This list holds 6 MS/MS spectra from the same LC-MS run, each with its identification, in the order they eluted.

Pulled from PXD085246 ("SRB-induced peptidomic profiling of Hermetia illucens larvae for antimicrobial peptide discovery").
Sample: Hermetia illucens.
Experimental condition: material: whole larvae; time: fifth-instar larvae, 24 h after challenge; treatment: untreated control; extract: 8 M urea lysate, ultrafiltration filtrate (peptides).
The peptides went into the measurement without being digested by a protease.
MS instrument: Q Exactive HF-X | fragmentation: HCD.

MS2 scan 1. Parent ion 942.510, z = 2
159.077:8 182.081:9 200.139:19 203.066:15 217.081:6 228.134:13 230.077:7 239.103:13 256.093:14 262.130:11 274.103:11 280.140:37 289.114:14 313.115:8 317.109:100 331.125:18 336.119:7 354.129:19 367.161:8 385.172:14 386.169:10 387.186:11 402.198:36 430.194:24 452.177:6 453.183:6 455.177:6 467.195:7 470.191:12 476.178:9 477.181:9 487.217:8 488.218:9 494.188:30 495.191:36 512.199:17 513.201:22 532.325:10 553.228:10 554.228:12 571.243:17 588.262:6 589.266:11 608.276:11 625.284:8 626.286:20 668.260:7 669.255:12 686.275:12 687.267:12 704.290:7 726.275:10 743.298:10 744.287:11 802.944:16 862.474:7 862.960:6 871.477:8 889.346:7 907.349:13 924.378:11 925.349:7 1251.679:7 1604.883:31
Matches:
1) AAHPQKEEYVAKPLRF: probable
PTMs: none | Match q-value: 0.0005 | From protein: Pupal cuticle protein Edg-78E (HERILL_LOCUS13156, A0A7R8V1D0) | Protein's organism: Hermetia illucens | Order taken from the database: P4-K6, E7-K12, P13-F16
Ion assignments: 532.325 y4 | 1251.679 y10 | 1604.883 y13 | 802.944 y13++ | 871.477 y14++ | 280.140 b3 | 862.474 y14-H2O++ | 862.960 y14-NH3++ | 262.130 b3-H2O

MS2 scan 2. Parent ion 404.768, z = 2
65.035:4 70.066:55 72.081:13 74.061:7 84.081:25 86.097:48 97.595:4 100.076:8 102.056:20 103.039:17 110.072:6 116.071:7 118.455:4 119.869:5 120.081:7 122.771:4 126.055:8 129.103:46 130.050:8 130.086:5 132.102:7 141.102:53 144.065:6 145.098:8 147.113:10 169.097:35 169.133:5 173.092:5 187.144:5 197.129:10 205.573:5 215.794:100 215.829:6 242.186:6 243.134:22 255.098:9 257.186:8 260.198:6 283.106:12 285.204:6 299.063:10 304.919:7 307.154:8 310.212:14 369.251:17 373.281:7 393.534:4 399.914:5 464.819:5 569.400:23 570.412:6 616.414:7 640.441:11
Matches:
1) APAPVLLK: secure
PTMs: none | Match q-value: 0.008 | Order taken from the database: P4-V5
Ion assignments: 147.113 y1 | 260.198 y2 | 373.281 y3 | 569.400 y5 | 285.204 y5++ | 640.441 y6 | 369.251 y7++ | 169.097 b2 | 129.103 y1-H2O | 130.086 y1-NH3 | 242.186 y2-H2O | 141.102 a2 | 310.212 PVL internal | 70.066 P immonium | 72.081 V immonium | 84.081 K-NH3 immonium | 86.097 L/I immonium

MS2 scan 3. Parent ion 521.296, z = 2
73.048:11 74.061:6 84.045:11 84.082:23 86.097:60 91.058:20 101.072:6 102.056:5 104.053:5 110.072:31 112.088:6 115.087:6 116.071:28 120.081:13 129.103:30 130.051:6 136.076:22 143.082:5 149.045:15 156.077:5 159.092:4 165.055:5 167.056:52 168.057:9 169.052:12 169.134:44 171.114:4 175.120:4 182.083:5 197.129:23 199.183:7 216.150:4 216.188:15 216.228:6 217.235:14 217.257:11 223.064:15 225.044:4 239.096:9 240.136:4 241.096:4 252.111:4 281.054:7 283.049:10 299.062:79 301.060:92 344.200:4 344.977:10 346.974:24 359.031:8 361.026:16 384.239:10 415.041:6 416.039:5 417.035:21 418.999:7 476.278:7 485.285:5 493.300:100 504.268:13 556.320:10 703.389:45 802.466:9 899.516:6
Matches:
1) AAPVFAARAAP: probable
PTMs: none | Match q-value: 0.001 | From protein: Larval cuticle protein A2B (HERILL_LOCUS6310, A0A7R8YT67) | Protein's organism: Hermetia illucens | Order taken from the database: A7-A10
Ion assignments: 116.071 y1 | 485.285 y5 | 556.320 y6 | 703.389 y7 | 802.466 y8 | 899.516 y9 | 143.082 b2 | 240.136 b3 | 115.087 a2 | 112.088 R-NH3 immonium | 120.081 F immonium

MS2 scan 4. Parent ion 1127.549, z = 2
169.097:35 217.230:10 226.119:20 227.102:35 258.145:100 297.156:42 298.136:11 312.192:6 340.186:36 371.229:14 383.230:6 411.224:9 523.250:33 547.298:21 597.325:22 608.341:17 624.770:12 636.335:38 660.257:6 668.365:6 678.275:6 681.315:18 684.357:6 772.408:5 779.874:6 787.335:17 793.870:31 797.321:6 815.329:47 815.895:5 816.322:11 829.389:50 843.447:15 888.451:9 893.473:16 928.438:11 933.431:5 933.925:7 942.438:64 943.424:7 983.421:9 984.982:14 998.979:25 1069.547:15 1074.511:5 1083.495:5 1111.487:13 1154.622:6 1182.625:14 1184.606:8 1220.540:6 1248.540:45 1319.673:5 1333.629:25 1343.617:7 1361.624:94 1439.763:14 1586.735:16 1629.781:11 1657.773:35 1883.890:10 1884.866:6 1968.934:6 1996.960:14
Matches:
1) TADADGFHPAGAHLPQAPEIPAA: probable
PTMs: none | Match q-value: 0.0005 | From protein: Uncharacterized protein (HERILL_LOCUS5467, A0A7R8ULW8) | Protein's organism: Hermetia illucens | Order taken from the database: T1-F7, P9-A10, G11-A12, P15-Q16, P18-E19, P21-A23
Ion assignments: 258.145 y3 | 371.229 y4 | 597.325 y6 | 668.365 y7 | 893.473 y9 | 636.335 y13++ | 1439.763 y15 | 678.275 b7 | 815.329 b8 | 983.421 b10 | 1111.487 b12 | 1248.540 b13 | 624.770 b13++ | 1361.624 b14 | 681.315 b14++ | 1586.735 b16 | 793.870 b16++ | 1657.773 b17 | 829.389 b17++ | 942.438 b19++ | 1996.960 b20 | 998.979 b20++ | 660.257 b7-H2O | 797.321 b8-H2O | 1343.617 b14-H2O | 933.431 b19-H2O++ | 933.925 b19-NH3++ | 1074.511 b22-NH3++ | 787.335 a8 | 1220.540 a13 | 1333.629 a14 | 1629.781 a17 | 169.097 PA internal | 226.119 PQ internal | 227.102 PE internal | 297.156 PQA internal | 340.186 PEI internal | 411.224 APEI internal | 523.250 PQAPE internal | 547.298 PAGAHL internal

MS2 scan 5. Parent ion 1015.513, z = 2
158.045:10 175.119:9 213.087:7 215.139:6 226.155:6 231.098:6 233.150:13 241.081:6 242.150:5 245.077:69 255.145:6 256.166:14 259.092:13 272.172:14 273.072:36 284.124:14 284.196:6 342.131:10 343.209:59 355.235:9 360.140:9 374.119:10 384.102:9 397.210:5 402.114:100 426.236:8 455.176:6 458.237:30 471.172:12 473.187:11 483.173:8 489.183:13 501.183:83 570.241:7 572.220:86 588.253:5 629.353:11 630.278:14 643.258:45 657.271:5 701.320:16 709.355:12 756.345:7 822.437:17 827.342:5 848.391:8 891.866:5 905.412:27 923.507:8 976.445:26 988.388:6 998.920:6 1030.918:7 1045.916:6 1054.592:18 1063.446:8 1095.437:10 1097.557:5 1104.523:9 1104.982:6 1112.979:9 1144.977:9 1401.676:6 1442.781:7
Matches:
1) ETEEVSSTLPKEAPADLTL: probable
PTMs: none | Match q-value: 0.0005 | From protein: Uncharacterized protein (HERILL_LOCUS142, A0A7R8YKT0) | Protein's organism: Hermetia illucens | Order taken from the database: E1-T2, S6-L9, P10-A13, P14-L17, T18-L19
Ion assignments: 233.150 y2 | 629.353 y6 | 1054.592 y10 | 1442.781 y14 | 231.098 b2 | 360.140 b3 | 489.183 b4 | 588.253 b5 | 976.445 b9 | 1401.676 b13 | 215.139 y2-H2O | 213.087 b2-H2O | 342.131 b3-H2O | 471.172 b4-H2O | 570.241 b5-H2O | 657.271 b6-H2O

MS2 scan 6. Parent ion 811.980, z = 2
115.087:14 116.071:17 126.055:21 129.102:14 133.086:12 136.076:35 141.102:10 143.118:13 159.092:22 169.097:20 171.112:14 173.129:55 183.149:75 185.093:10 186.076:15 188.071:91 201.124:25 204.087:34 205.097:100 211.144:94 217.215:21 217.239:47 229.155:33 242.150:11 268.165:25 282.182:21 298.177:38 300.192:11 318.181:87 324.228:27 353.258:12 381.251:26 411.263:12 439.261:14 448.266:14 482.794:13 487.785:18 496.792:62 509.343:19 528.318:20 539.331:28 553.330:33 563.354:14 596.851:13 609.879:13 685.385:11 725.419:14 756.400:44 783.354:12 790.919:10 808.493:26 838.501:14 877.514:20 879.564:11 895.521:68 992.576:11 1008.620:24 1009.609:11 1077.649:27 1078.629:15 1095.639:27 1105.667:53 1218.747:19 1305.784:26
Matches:
1) SLPLGLKGLESPLLW: secure
PTMs: none | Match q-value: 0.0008 | From protein: Uncharacterized protein (HERILL_LOCUS4004, A0A7R8YPQ0) | Protein's organism: Hermetia illucens | Order taken from the database: S1-L2, G5-L9
Ion assignments: 205.097 y1 | 318.181 y2 | 528.318 y4 | 201.124 b2 | 298.177 b3 | 411.263 b4 | 879.564 b9 | 1008.620 b10 | 1095.639 b11 | 596.851 b12++ | 1305.784 b13 | 563.354 b6-H2O | 1077.649 b11-H2O | 1078.629 b11-NH3 | 173.129 a2 | 268.165 PLG internal | 324.228 LPL internal | 381.251 LPLG internal | 509.343 PLGLK internal | 159.092 W immonium